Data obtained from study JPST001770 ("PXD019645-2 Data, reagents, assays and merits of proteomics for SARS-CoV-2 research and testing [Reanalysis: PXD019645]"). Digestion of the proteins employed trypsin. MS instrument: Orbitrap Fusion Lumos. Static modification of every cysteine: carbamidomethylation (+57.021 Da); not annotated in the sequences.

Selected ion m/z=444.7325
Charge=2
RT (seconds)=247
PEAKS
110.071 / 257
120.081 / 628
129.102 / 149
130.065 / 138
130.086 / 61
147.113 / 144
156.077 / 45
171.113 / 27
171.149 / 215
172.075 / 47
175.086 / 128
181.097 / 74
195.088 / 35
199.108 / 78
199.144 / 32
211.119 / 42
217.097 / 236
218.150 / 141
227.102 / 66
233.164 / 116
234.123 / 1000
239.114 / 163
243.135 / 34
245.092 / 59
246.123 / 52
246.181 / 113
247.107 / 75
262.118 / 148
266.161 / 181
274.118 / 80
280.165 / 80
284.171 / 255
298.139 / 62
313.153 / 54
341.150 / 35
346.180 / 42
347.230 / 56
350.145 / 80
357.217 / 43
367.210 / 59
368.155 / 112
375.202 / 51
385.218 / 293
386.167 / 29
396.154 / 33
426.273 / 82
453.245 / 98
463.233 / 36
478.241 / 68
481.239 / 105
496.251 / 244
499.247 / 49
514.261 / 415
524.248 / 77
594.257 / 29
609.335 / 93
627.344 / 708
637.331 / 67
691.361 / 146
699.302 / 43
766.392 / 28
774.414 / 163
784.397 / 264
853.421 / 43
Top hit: NFIETHK
Estimated confidence: high
Modifications: none
Molecular formula: C40H61N11O12
Precursor mass error: +0.4 ppm
Cleavages seen: 6 of 6
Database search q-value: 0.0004
Ion assignments: 234.123: a2, 627.344: y5, 120.081: imm. F, 514.261: y4, 385.218: y3, 110.071: imm. H, 284.171: y2, 496.251: y4-H2O, 266.161: y2-H2O, 774.414: y6, 239.114: internal TH, 129.102: y1-H2O, 262.118: b2, 147.113: y1, 368.155: internal ETH, 481.239: internal IETH, 609.335: y5-H2O, 350.145: internal ETH-H2O, 130.086: y1-NH3, 245.092: b2-NH3, 367.210: y3-H2O, 375.202: b3, 211.119: internal TH-CO, 243.135: internal IE